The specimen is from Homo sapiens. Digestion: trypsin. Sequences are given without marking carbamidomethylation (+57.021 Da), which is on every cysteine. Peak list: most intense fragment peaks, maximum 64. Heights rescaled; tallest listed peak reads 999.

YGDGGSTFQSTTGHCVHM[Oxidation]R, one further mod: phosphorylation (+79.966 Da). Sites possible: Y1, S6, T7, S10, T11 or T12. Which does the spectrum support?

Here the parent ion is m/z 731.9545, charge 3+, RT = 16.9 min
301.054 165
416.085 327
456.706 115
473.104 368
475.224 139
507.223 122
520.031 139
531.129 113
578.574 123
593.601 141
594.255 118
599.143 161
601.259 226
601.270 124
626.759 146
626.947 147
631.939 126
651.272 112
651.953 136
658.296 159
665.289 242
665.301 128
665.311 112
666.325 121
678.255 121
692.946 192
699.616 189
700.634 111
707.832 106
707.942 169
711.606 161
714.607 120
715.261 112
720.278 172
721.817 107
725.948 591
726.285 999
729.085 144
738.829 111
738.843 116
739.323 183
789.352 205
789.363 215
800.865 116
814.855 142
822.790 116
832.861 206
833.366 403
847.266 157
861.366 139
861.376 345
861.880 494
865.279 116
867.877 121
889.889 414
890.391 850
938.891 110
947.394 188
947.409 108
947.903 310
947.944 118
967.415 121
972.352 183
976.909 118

Fits Y1, not S6: b4 at 473.104, y15(2+) at 861.376 and y16(2+) at 889.889. It is Y1, and not T7, that fits b4 at 473.104, y15(2+) at 861.376 and y16(2+) at 889.889. Fits Y1, not S10: b4 at 473.104, y15(2+) at 861.376 and y16(2+) at 889.889. It sits on Y1: Y[Phospho]GDGGSTFQSTTGHCVHM[Oxidation]R.

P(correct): 98%
Marked peaks:
301.054: b2
416.085: b3
456.706: y7(2+)
473.104: b4
475.224: y8-CH4SO(2+)
507.223: y8(2+)
599.143: b6-H2O
601.259: y10(2+)
631.939: y17(3+)
665.289: y11(2+)
725.948: parent-H2O(3+)
726.285: parent-NH3(3+)
738.829: y12(2+)
789.352: y13(2+)
800.865: y14-CH4SO(2+)
832.861: y14(2+)
833.366: y14(2+) 13C
847.266: b8-H2O
861.376: y15(2+)
861.880: y15(2+) 13C
865.279: b8
889.889: y16(2+)
890.391: y16(2+) 13C
938.891: y17-NH3(2+)
947.409: y17(2+)
967.415: y18-NH3(2+)